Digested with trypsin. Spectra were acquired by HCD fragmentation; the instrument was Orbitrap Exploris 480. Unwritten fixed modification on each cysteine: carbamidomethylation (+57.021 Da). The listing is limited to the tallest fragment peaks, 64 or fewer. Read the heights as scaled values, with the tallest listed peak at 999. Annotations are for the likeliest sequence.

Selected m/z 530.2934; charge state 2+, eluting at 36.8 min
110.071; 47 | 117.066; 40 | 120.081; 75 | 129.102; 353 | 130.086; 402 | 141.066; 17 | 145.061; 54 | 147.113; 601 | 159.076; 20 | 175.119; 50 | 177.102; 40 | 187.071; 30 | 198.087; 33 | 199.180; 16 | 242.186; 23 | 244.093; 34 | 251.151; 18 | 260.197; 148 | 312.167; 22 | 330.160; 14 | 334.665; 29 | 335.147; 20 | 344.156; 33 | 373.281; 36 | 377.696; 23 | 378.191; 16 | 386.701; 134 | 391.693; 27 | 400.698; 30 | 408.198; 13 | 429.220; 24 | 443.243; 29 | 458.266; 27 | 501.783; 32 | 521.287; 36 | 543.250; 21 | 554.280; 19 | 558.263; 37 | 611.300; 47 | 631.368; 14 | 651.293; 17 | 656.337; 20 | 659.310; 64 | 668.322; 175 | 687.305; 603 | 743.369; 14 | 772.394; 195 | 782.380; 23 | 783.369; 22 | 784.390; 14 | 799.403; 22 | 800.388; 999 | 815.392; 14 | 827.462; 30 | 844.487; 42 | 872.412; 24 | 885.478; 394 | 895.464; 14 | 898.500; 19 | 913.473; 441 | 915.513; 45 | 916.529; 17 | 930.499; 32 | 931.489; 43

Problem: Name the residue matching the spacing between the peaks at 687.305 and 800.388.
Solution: The step is 113.083; leucine or isoleucine (L/I) has residue mass 113.084 and matches it.

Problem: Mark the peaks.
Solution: 800.388: b8, 687.305: b7, 147.113: y1, 913.473: b9, 130.086: y1-17, 885.478: a9, 129.102: y1-18, 772.394: a8, 260.197: y2, 659.310: a7, 145.061: b2, 844.487: y7, 117.066: a2, 558.263: b6, 373.281: y3, 521.287: precursor-18^2, 344.156: b7^2, 198.087: b3-18, 501.783: y9^2, 827.462: y7-17, 400.698: b8^2, 458.266: y8^2, 391.693: b8-18^2, 429.220: b5, 782.380: b8-18, 242.186: y2-18, 783.369: b8-17, 159.076: internal SA, 335.147: b7-18^2, 898.500: y8-17, 141.066: internal SA-18, 895.464: b9-18, 631.368: y5

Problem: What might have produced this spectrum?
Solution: GSAGREELIK - high

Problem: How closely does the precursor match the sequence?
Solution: The theoretical m/z is 530.2933, which gives an error of +0.2 ppm.

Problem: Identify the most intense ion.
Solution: m/z 800.388 is assigned as b8, that is, the first 8 residues (GSAGREEL), charge 1+.

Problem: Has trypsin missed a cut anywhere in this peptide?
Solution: After R5; 1 in total.